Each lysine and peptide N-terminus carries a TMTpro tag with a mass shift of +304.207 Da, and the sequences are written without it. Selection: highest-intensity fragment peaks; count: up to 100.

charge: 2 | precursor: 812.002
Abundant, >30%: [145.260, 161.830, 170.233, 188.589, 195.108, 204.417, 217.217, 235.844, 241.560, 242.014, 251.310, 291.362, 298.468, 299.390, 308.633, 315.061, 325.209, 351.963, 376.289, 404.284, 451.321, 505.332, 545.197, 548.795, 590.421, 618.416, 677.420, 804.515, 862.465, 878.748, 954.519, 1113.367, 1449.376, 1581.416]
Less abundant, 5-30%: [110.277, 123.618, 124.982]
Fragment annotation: 451.321 is y(1)+ | 677.420 is y(3)+ | 404.284 is b(1)+ | 505.332 is b(2)+ | 618.416 is b(3)+ | 804.515 is b(5)+ | 376.289 is a(1)+ | 590.421 is a(3)+
Sequences that fit:
#1 VTLVSAAPEK (confidence 0.99)
Mods: only the fixed ones
Molecular formula: C61[13C]14H129N13[15N]4O21
Matched intensity: 32%
Cleavages seen: 6 of 9
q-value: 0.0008
Protein's organism: Mus musculus
Precursor neutral mass: 1621.989 Da
Stretches of unproven order: V4-S5, P8-E9

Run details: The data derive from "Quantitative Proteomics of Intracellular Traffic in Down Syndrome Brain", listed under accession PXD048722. Species: Mus musculus. Experimental condition: strain: Ts65Dn x B6C3F1 offspring; material: cerebral cortex synaptic fraction; extract: Triton-insoluble synaptic fraction. The digesting enzyme was trypsin. Mass spectrometer: Orbitrap Fusion.